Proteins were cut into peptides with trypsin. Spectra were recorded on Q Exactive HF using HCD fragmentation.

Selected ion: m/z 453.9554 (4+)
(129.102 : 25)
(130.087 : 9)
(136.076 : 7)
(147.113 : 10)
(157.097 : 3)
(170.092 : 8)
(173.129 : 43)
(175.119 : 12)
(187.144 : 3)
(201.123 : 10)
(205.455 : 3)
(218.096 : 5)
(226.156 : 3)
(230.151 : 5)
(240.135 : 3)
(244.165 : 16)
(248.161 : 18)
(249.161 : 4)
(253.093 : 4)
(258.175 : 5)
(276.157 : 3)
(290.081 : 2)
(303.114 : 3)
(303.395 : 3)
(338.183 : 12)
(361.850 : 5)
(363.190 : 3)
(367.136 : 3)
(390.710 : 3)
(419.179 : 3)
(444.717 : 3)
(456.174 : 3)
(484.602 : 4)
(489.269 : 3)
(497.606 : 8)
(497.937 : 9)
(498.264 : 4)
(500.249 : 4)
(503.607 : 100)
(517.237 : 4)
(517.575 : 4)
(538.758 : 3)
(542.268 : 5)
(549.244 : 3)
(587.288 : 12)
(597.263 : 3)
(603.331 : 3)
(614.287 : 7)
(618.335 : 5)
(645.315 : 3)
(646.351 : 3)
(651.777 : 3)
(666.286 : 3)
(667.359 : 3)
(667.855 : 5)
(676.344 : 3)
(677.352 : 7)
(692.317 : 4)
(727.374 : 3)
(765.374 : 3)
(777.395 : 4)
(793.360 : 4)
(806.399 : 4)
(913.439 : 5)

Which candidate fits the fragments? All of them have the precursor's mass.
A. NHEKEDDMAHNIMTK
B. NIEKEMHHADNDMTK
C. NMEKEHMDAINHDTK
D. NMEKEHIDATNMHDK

NMEKEHMDAINHDTK, option C. A count of matched b and y ions gives 2 for A, 2 for B, 7 for C and 1 for D.

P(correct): 0.99
Assigned peaks:
y1: 147.113
y2: 248.161
y3: 363.190
y4: 500.249
y5: 614.287
y6: 727.374
y8: 913.439
y1-H2O: 129.102
y1-NH3: 130.087
y2-H2O: 230.151
y5-NH3: 597.263
y7-H2O(2+): 390.710
a2: 218.096